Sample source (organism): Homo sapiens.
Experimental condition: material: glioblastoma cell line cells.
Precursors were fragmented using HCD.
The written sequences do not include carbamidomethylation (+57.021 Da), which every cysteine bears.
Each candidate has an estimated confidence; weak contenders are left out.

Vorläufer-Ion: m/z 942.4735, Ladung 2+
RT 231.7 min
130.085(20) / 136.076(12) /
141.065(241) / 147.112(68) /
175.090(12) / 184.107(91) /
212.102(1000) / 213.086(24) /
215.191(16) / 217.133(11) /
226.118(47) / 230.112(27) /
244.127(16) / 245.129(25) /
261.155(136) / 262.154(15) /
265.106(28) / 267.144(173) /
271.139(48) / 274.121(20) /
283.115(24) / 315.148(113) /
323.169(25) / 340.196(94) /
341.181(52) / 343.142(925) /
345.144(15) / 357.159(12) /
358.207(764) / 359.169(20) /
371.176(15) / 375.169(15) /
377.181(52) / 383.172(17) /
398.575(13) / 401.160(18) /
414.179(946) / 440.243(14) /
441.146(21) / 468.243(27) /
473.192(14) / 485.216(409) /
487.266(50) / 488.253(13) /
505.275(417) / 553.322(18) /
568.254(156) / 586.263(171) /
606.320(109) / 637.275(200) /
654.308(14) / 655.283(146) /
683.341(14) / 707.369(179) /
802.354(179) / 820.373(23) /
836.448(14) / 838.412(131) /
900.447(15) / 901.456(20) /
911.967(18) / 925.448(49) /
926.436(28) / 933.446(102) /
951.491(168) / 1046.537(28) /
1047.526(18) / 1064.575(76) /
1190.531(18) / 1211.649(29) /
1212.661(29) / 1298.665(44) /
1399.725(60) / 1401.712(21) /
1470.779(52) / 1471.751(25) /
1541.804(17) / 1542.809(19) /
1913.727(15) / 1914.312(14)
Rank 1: [Carbamyl]-PAMAATSFILMTTFPNK
Confidence: secure
Modifications: carbamylation on the N-terminus; Formula: C85H134N20O24S2; Error: +0.2 ppm; Intensity explained: 85%; Source protein: NSFL1 cofactor p47 (NSFL1C, Q9UNZ2); Organism: Homo sapiens; Residues whose order the peaks leave open: none
Peaks accounted for: 130.085 -> y1-17; 141.065 -> b1; 147.112 -> y1; 184.107 -> a2; 212.102 -> b2; 244.127 -> y2-17; 245.129 -> internal LM; 261.155 -> y2; 274.121 -> internal AMA; 315.148 -> a3; 340.196 -> y3-18; 341.181 -> y3-17; 343.142 -> b3; 358.207 -> y3; 359.169 -> internal FPN; 375.169 -> internal MAAT; 414.179 -> b4; 485.216 -> b5; 487.266 -> y4-18; 488.253 -> y4-17; 505.275 -> y4; 568.254 -> b6-18; 586.263 -> b6; 606.320 -> y5; 655.283 -> b7-18; 707.369 -> y6; 802.354 -> b8-18; 838.412 -> y7; 933.446 -> b9; 951.491 -> y8; 1046.537 -> b10; 1064.575 -> y9; 1211.649 -> y10; 1212.661 -> y10 iso1; 1298.665 -> y11; 1399.725 -> y12; 1541.804 -> y14; 1542.809 -> y14 iso1